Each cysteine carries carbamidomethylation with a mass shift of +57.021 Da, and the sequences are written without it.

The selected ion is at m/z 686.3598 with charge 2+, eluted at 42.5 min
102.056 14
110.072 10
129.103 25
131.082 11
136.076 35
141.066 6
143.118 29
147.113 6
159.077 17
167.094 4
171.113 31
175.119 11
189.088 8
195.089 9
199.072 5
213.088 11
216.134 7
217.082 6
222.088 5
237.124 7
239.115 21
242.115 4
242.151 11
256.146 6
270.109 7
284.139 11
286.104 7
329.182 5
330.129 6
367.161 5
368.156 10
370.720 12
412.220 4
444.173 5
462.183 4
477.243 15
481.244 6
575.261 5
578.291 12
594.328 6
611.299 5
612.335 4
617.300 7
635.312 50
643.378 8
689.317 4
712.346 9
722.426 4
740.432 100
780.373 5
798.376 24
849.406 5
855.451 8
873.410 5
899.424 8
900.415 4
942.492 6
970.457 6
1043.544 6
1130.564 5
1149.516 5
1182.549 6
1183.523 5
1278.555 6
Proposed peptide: GIASTSDPPTANIK
Match probability: 0.99
Next best: none
Calculated mass: 1370.7042 Da; Share of listed intensity explained: 38%; Cleavages seen: 8 of 13; From protein: Nucleoprotein TPR (TPR, P12270); Observed mass: 1370.705 Da; Stretches of unproven order: G1-I2, P9-I13
Matched peaks:
* 147.113 = y(1)
* 643.378 = y(6)
* 740.432 = y(7)
* 370.720 = y(7)++
* 855.451 = y(8)
* 942.492 = y(9)
* 1043.544 = y(10)
* 1130.564 = y(11)
* 171.113 = b(2)
* 242.151 = b(3)
* 329.182 = b(4)
* 129.103 = y(1)-H2O
* 722.426 = y(7)-H2O
* 412.220 = b(5)-H2O
* 143.118 = a(2)
* 481.244 = int(PPTAN)
* 594.328 = int(PPTANI)

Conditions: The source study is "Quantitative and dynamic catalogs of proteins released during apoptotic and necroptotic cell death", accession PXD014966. The biological material was derived from Homo sapiens. Experimental condition: time: 7 h; method: label-free. Protease: trypsin. The data were collected using HCD fragmentation.